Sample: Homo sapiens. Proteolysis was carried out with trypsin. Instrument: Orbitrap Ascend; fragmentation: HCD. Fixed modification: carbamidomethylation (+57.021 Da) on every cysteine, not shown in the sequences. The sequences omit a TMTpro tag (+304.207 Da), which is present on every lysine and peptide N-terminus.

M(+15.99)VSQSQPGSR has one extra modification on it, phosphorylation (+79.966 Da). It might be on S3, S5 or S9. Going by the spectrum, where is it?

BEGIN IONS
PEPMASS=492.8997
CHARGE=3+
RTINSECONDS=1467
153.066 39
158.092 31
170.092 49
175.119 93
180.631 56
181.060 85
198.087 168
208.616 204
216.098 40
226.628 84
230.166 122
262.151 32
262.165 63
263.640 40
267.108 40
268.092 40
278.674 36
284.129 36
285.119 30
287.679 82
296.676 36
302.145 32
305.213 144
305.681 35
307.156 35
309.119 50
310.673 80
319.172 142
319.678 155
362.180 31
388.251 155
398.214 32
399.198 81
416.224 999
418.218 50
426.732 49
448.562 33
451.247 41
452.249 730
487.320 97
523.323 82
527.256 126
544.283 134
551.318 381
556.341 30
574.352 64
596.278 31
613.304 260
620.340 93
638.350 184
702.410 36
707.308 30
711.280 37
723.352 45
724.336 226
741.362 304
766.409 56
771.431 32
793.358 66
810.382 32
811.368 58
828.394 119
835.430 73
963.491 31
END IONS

The position is S5, as in M(+15.99)VSQS(+79.97)QPGSR. Looking at b3+ at 638.350, y6+ at 711.280 and b4+ at 766.409, the match is with S5, not with S3. Localization to S5 is in line with y4++ at 208.616, y3+ at 319.172 and y4+ at 416.224; localization to S9 is not.

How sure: 99%
Annotation:
y4+ 416.22
b1+ 452.25
b2+ 551.32
y7-H3PO4+ 741.36
y6-H3PO4+ 613.30
y4++ 208.62
b3+ 638.35
internal-SQ-H2O 198.09
cleaved tag 305.21
y3+ 319.17
y5+ 544.28
y5-NH3+ 527.26
y8-H3PO4+ 828.39
b2-CH4SO+ 487.32
b3-H2O+ 620.34
y1+ 175.12
a2+ 523.32
y4-NH3+ 399.20
b5-H3PO4+ 835.43
b3-CH4SO+ 574.35
b4+ 766.41
y5-H2O++ 263.64
internal-SQ 216.10
y6+ 711.28
b4-CH4SO+ 702.41
y6-H3PO4++ 307.16
y3-NH3+ 302.15
y4-H2O+ 398.21
y2+ 262.15
b6-H3PO4+ 963.49
y1-NH3+ 158.09